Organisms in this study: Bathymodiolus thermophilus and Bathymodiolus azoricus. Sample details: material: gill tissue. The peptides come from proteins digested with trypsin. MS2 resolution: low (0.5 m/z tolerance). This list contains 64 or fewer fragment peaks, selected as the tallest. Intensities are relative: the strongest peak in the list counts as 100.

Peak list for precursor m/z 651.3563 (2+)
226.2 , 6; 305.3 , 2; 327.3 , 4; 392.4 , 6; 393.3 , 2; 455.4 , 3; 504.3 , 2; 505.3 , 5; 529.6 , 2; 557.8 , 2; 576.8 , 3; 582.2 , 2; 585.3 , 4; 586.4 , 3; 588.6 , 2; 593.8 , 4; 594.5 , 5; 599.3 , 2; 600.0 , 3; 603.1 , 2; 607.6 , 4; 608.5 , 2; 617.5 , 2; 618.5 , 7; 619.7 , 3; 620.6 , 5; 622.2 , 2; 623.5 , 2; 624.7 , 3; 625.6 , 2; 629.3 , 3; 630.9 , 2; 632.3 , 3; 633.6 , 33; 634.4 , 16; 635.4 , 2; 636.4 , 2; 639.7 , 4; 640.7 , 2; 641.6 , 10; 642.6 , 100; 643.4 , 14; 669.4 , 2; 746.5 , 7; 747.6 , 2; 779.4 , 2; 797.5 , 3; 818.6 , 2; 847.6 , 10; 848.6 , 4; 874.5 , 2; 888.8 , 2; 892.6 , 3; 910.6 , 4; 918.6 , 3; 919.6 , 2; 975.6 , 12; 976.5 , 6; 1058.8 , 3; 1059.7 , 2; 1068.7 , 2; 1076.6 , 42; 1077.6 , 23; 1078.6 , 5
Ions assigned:
ion	m/z
y3+	305.3
y4+	392.4
y5+	505.3
y6+	633.6
y7+	746.5
y8+	847.6
y9+	918.6
y10+	975.6
y11+	1076.6
b2+	226.2
b3+	327.3
b5+	455.4
b7+	669.4
b8+	797.5
b9+	910.6
b11+	1068.7
b8-H2O+	779.4
b9-H2O+	892.6
parent-H2O++	642.6
y4+ isotope	393.3
y6+ isotope	634.4
y7+ isotope	747.6
y8+ isotope	848.6
y9+ isotope	919.6
y10+ isotope	976.5
y11+ isotope	1077.6
Top hit: PQTGATIQISASK
How sure: 99%
Calculated mass: 1300.6987 Da | Matched intensity: 71% | Backbone bonds with an ion: 10 of 12 | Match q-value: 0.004 | Residues the ladder does not order: P1-Q2, S12-K13